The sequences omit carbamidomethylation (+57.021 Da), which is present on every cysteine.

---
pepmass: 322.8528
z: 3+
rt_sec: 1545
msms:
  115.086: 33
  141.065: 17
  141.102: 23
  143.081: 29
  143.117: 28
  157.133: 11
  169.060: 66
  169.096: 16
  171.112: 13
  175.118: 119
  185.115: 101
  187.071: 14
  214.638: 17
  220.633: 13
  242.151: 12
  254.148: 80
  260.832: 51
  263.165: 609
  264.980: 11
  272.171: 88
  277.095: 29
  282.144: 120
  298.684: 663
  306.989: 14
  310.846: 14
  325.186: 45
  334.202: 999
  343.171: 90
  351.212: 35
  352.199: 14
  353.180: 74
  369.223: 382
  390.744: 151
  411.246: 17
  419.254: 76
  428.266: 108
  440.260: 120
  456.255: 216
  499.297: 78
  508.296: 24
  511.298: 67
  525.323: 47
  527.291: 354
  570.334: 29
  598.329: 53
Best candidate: EGLAAPPRR
Assignment confidence: firm, 99%
Chemical formula: C41H71N15O12; Calculated monoisotopic mass: 965.5407 Da; Error: -4.2 ppm; Share of listed intensity explained: 65%; Protein match: F-BAR domain only protein 1 (FCHO1, O14526); Position in protein: 555-563; Measured neutral mass: 965.537 Da; Residues whose order the peaks leave open: P7-R8
Identified fragments: 115.086 -> AA-CO internal, 141.102 -> AP-CO internal, 143.081 -> AA internal, 143.117 -> GL-CO internal, 169.060 -> b2-H2O, 169.096 -> AP internal, 171.112 -> GL internal, 175.118 -> y1, 187.071 -> b2, 214.638 -> y3++, 242.151 -> GLA internal, 260.832 -> y7+++, 263.165 -> y4++, 282.144 -> b3-H2O, 298.684 -> y5++, 334.202 -> y6++, 351.212 -> PPR internal, 353.180 -> b4-H2O, 390.744 -> y7++, 411.246 -> y3-NH3, 419.254 -> y8++, 428.266 -> y3, 508.296 -> y4-NH3, 525.323 -> y4

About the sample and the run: The origin of the sample is Homo sapiens. Protein digestion was performed with trypsin. Note that fragmentation was by HCD.